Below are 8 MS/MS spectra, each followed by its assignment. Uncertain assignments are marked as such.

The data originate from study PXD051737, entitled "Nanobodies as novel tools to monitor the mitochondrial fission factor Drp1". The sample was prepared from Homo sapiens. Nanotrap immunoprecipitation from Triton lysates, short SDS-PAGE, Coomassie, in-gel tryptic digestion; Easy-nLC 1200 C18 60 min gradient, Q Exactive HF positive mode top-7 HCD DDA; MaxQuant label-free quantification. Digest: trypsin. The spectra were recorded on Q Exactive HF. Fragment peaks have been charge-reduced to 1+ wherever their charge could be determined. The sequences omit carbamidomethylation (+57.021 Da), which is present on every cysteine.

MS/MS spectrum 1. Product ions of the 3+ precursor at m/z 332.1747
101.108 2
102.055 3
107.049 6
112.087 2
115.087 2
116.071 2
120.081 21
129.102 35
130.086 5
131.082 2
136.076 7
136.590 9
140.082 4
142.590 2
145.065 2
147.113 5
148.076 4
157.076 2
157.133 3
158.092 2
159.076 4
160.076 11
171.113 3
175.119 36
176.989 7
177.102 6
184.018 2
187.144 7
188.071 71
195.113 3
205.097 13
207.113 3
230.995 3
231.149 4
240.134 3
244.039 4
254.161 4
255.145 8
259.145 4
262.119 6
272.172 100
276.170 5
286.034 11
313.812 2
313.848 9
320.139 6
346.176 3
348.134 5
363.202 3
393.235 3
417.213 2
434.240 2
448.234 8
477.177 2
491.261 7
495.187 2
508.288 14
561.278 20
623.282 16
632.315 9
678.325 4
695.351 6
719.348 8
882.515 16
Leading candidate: none found

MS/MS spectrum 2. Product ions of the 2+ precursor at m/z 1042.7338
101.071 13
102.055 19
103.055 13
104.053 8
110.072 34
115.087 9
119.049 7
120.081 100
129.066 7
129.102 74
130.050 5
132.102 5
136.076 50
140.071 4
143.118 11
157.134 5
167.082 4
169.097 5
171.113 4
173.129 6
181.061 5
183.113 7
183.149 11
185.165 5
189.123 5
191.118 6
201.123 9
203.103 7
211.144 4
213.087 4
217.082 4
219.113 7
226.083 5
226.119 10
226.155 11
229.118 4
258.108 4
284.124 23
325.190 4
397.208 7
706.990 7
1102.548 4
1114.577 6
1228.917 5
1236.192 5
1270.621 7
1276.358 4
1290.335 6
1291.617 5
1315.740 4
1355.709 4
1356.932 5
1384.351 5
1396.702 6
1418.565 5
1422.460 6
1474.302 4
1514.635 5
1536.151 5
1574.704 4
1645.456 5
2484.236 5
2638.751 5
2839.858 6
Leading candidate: unassigned

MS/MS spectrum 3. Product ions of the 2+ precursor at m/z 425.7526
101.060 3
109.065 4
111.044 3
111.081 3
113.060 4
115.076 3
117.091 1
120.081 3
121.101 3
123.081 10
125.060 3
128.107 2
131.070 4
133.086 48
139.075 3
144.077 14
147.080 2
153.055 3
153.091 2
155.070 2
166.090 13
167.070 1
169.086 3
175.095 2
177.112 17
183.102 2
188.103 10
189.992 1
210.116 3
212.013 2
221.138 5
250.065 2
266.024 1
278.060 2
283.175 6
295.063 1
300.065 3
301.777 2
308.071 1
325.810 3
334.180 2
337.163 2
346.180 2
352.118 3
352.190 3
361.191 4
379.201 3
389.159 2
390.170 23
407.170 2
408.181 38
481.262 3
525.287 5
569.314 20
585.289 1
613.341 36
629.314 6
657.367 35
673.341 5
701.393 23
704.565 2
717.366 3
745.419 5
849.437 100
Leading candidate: no peptide assigned

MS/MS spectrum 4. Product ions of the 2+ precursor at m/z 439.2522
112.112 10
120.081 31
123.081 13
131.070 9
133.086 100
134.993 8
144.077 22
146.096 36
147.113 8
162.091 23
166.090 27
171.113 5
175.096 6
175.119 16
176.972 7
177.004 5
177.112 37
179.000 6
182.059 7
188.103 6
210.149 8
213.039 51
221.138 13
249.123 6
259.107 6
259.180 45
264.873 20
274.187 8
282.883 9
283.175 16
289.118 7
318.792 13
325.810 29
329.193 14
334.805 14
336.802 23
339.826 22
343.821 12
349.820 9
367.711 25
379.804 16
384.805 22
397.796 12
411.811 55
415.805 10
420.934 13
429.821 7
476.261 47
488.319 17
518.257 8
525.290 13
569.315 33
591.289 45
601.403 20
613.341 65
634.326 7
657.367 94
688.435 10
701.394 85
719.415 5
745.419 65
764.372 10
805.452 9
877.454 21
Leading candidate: no peptide assigned

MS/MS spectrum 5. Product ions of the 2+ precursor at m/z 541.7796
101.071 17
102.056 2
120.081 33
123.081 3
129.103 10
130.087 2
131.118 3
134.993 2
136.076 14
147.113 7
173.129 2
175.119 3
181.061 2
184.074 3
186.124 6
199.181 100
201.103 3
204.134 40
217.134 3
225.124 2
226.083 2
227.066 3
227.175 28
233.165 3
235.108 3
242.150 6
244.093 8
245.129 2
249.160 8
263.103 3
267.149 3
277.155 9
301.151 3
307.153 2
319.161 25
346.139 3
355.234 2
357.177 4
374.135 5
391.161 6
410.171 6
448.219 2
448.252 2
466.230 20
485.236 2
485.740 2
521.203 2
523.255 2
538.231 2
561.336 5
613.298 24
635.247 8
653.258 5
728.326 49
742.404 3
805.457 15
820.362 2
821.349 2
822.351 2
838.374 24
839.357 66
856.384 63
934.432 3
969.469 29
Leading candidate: not identified

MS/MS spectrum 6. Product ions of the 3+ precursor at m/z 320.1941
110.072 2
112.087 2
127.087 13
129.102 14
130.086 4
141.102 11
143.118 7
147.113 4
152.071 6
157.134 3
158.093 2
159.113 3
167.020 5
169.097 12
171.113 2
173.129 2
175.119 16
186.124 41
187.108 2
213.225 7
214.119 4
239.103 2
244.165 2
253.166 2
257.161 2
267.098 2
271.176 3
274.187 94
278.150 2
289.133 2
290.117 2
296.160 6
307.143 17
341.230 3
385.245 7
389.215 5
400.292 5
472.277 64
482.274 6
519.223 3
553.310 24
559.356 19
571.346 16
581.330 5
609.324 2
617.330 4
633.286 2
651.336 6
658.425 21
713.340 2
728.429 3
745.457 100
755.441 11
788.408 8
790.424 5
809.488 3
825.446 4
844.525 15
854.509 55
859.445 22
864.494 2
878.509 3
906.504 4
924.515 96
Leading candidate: NVKEKVGGK [30%]
Peak labels: 745.457 y7+, 186.124 a2+, 844.525 y8+, 129.102 y1-H2O+, 755.441 b7+, 147.113 y1+, 214.119 b2+, 130.086 y1-NH3+, 728.429 y7-NH3+, 187.108 y2-NH3+

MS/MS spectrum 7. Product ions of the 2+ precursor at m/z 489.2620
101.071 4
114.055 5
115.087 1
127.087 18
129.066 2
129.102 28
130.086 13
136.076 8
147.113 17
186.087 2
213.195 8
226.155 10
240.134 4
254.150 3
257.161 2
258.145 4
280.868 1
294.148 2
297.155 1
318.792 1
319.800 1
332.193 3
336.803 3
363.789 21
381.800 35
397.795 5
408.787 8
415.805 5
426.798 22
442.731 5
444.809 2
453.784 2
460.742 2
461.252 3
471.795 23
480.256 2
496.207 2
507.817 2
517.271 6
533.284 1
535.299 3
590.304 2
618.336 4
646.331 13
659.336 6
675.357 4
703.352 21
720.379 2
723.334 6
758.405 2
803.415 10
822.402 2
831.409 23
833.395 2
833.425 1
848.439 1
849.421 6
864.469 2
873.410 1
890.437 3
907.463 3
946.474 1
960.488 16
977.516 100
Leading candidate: no peptide assigned

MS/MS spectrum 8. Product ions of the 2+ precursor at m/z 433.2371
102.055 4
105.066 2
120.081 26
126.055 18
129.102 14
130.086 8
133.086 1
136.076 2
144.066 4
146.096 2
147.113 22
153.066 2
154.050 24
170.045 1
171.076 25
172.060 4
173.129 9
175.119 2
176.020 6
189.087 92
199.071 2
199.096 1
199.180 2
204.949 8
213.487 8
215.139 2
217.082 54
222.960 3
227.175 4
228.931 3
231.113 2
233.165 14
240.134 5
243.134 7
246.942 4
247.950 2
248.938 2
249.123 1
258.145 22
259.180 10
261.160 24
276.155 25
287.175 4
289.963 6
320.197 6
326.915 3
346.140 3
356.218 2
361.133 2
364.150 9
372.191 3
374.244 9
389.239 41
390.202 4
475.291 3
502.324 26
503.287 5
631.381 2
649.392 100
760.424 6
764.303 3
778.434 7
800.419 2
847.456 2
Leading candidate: unassigned